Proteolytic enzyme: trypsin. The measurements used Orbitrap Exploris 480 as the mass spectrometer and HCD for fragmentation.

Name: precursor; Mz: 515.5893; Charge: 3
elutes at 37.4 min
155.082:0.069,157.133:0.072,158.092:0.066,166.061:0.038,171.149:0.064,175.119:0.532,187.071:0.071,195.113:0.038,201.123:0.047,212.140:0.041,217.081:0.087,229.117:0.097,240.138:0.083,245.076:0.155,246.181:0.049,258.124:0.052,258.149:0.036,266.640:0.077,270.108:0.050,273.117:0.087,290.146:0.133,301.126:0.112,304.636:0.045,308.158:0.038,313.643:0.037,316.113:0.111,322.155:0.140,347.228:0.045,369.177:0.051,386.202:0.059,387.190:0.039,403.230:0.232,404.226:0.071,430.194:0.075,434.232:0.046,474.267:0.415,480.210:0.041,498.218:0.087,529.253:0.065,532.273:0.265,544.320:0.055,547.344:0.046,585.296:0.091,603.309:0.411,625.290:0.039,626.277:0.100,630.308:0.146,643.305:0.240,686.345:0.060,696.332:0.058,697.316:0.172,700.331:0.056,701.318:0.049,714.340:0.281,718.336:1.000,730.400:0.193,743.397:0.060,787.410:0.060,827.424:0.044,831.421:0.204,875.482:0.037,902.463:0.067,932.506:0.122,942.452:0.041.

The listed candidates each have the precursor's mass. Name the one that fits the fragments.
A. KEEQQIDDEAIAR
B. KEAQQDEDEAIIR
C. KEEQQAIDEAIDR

C - KEEQQAIDEAIDR. Ion types: b and y; matched: 7 for A, 4 for B and 15 for C.

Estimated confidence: high, 99%
Ion assignments: 158.092 y1-NH3 | 175.119 y1 | 201.123 internal ID-CO | 217.081 internal DE-CO | 229.117 internal ID | 245.076 internal DE | 258.124 b4 2+ | 273.117 y2-NH3 | 290.146 y2 | 313.643 b5-NH3 2+ | 316.113 internal DEA | 322.155 b5 2+ | 369.177 b3-H2O | 386.202 y3-NH3 | 387.190 b3 | 403.230 y3 | 474.267 y4 | 498.218 b4-NH3 | 585.296 y5-H2O | 603.309 y5 | 625.290 b5-H2O | 626.277 b5-NH3 | 643.305 b5 | 686.345 a6 | 696.332 b6-H2O | 697.316 b6-NH3 | 700.331 y6-H2O | 714.340 b6 | 718.336 y6 | 827.424 b7 | 831.421 y7 | 902.463 y8 | 942.452 b8